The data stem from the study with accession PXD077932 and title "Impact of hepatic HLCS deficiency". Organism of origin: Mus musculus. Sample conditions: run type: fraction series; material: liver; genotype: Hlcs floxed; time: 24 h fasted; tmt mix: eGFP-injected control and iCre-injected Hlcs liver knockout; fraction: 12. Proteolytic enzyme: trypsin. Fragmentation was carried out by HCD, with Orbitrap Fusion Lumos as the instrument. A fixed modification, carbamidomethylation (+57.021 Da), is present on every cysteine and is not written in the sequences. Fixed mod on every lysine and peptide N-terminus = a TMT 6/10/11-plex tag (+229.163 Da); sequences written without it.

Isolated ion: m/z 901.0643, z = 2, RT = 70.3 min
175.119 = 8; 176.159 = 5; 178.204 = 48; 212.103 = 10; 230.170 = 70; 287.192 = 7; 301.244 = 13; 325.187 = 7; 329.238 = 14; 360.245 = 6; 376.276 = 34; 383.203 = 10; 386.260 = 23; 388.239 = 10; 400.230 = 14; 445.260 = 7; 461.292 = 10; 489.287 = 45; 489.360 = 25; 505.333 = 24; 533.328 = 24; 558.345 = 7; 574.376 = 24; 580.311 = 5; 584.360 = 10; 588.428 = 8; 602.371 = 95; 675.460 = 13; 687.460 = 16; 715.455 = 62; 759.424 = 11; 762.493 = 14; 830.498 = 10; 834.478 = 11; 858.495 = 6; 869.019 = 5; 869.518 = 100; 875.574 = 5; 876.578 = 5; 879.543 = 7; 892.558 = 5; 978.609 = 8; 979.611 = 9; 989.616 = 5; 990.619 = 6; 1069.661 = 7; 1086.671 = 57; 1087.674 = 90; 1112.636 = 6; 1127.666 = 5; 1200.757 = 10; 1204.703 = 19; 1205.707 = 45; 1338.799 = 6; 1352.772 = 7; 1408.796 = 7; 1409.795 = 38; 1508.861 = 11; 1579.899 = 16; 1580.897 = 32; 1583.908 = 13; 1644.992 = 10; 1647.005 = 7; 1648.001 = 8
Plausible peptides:
* GTTLIPNLSSVLK (confidence 99%)
Mods: only the fixed ones; Formula: C76[13C]8H147N17[15N]2O23; Theoretical neutral mass: 1800.1126 Da; Matched intensity: 43%; Backbone bonds with an ion: 12 of 12; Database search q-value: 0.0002; Protein match: Cytochrome P450 2D26 (Cyp2d26, Q8CIM7); Position in protein: 395-407; Order taken from the database: none
Assigned peaks: 230.170 -> cleaved tag, 287.192 -> b1, 325.187 -> internal-IPN, 360.245 -> a2, 376.276 -> y1, 388.239 -> b2, 461.292 -> a3, 489.287 -> b3, 489.360 -> y2, 574.376 -> a4, 584.360 -> b4-H2O, 588.428 -> y3, 602.371 -> b4, 675.460 -> y4, 687.460 -> a5, 715.455 -> b5, 762.493 -> y5, 875.574 -> y6, 876.578 -> y6 M+1, 892.558 -> precursor-NH3++, 989.616 -> y7, 990.619 -> y7 M+1, 1086.671 -> y8